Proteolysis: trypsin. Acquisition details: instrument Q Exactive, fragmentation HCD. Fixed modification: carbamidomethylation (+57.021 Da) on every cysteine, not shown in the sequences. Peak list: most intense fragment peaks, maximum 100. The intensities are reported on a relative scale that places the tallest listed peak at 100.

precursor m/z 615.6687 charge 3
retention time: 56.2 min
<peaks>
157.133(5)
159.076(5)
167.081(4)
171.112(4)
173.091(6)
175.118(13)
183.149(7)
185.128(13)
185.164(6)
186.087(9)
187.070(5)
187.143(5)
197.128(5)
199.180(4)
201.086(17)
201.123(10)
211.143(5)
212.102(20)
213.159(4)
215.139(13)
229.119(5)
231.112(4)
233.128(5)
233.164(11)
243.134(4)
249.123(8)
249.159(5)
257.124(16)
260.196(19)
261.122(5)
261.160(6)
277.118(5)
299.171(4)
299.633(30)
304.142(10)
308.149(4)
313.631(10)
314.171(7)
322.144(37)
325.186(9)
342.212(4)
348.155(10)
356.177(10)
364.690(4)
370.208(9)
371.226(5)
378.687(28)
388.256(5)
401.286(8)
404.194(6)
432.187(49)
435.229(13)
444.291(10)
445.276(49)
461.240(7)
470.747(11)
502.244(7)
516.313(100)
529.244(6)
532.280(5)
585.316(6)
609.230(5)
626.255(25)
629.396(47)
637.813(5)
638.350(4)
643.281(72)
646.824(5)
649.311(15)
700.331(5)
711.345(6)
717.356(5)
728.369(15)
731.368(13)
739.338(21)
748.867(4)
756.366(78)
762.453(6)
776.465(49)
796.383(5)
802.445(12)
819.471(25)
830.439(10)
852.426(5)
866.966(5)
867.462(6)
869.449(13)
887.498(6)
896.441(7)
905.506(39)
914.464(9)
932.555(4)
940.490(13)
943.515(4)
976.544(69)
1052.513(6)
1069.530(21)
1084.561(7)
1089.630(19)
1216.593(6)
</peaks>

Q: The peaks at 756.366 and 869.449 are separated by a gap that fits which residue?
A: The gap amounts to 113.083; the matching residue is leucine or isoleucine (L/I) at residue mass 113.084.

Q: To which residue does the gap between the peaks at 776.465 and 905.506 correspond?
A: The difference is 129.041, which corresponds to glutamate (E), residue mass 129.043.

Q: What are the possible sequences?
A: PYGNPNILAEFIAGQLK
Posterior probability: 0.99

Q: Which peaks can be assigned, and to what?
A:
157.13 internal LA-CO
173.09 internal AE-CO
185.13 internal LA
186.09 internal GQ
201.09 internal AE
212.10 internal NP
233.13 a2
233.16 internal FI-CO
249.12 internal EF-CO
257.12 internal AGQ
260.20 y2
261.12 b2
261.16 internal FI
277.12 internal EF
299.17 internal GQL
314.17 internal LAE
325.19 internal PNI
348.16 internal AEF
370.21 internal IAGQ
371.23 y3-NH3
388.26 y3
404.19 a4
432.19 b4
445.28 y4
461.24 internal LAEF
516.31 y5
529.24 b5
626.26 b6-NH3
629.40 y6
638.35 internal PNILAE
643.28 b6
728.37 a7
739.34 b7-NH3
756.37 b7
776.47 y7
852.43 b8-NH3
869.45 b8
887.50 y8-H2O
905.51 y8
940.49 b9
976.54 y9
1069.53 b10
1089.63 y10
1216.59 b11

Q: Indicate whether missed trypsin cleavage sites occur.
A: No.

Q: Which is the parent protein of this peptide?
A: Small ribosomal subunit protein uS3c (rps3, Q3C1L6, Nicotiana sylvestris), residues 120 to 136.